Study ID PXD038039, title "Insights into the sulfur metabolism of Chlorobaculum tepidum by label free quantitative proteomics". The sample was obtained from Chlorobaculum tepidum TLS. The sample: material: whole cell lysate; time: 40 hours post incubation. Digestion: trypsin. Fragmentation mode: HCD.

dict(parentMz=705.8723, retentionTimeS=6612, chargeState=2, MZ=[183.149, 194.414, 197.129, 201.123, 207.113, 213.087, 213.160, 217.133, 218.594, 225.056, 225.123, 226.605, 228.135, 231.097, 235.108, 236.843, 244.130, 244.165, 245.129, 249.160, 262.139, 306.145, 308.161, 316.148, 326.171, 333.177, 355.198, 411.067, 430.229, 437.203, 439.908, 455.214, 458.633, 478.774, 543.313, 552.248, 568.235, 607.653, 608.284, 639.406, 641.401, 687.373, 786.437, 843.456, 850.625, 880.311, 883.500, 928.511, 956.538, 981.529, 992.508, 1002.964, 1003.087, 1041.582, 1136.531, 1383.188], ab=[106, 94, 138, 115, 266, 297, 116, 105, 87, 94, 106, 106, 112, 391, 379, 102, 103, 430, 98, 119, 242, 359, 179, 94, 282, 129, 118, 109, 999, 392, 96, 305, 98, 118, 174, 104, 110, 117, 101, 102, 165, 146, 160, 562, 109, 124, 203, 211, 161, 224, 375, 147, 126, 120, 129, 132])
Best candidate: [Gln->pyro-Glu]-QLTELGDKLPADK
Assignment confidence: 90%
Mass error: -7.2 ppm
Explained intensity: 50%
Cleavages seen: 9 of 12
Observed mass: 1409.730 Da
Order taken from the database: Q1-L2, D7-K8, D12-K13
Labelled peaks:
a2: 197.129
b2-H2O: 207.113
internal-TE-H2O: 213.087
b2: 225.123
internal-TE: 231.097
y2-H2O: 244.130
y2: 262.139
b3-H2O: 308.161
y3-NH3: 316.148
b3: 326.171
y3: 333.177
y4: 430.229
b4-H2O: 437.203
b4: 455.214
y9²⁺: 478.774
y5: 543.313
y7: 786.437
y8: 843.456
y9: 956.538
b9: 981.529